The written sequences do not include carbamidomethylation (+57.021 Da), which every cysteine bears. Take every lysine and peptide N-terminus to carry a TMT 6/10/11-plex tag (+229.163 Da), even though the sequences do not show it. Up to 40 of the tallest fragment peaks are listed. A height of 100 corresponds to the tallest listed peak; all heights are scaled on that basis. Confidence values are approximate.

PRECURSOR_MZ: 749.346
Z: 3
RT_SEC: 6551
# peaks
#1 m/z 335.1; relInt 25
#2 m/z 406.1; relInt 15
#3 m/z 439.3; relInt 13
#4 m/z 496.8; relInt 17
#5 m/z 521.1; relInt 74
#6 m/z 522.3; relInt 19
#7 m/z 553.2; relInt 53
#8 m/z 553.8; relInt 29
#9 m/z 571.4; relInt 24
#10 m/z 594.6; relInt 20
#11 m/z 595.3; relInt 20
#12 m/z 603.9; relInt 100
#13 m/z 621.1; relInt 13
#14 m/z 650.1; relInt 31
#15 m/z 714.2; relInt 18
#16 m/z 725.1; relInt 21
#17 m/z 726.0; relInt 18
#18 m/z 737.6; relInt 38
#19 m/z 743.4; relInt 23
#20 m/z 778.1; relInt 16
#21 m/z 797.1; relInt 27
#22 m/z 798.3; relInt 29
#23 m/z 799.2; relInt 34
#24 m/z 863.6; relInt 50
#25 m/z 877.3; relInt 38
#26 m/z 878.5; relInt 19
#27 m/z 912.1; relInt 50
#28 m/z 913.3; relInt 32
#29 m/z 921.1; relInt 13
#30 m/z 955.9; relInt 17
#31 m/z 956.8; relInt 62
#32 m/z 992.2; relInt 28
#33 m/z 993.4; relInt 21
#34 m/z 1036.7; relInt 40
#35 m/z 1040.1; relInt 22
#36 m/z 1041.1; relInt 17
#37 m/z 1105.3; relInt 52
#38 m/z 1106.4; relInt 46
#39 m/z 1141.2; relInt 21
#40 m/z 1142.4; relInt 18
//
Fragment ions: {"335.1": "y2+ +CR", "406.1": "y3+ +A", "521.1": "y4+ +D", "650.1": "y5+ +E", "797.1": "y6+ +F", "912.1": "y7+ +D", "1040.1": "y8+ +Q", "1141.2": "y9+ +T", "571.4": "y9++", "778.1": "b5+", "877.3": "b6+ +V", "992.2": "b7+ +D", "1105.3": "b8+ +I", "553.2": "b8++", "603.9": "b9++ +T", "725.1": "b11++ +QD", "799.2": "b12++ +F", "863.6": "b13++ +E", "1036.7": "b16++ +DAC", "594.6": "b9-H2O++", "743.4": "parent-H2O+++", "522.3": "y4+ iso1", "878.5": "b6+ iso1", "913.3": "y7+ iso1", "993.4": "b7+ iso1", "1041.1": "y8+ iso1", "1106.4": "b8+ iso1"}
Match: SSTSWVDITQDFEDACR, 0.99
Modified residues: only the fixed ones | Intensity explained: 75% | Bonds covered: 12 of 16 | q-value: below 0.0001 | Order not shown by the fragments: S1-W5

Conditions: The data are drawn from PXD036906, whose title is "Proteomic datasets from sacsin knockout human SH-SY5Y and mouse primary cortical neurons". The sample was taken from Mus musculus. Proteins were subjected to digestion with trypsin. Fragmentation: CID. Fragment m/z values are accurate only to about 0.5.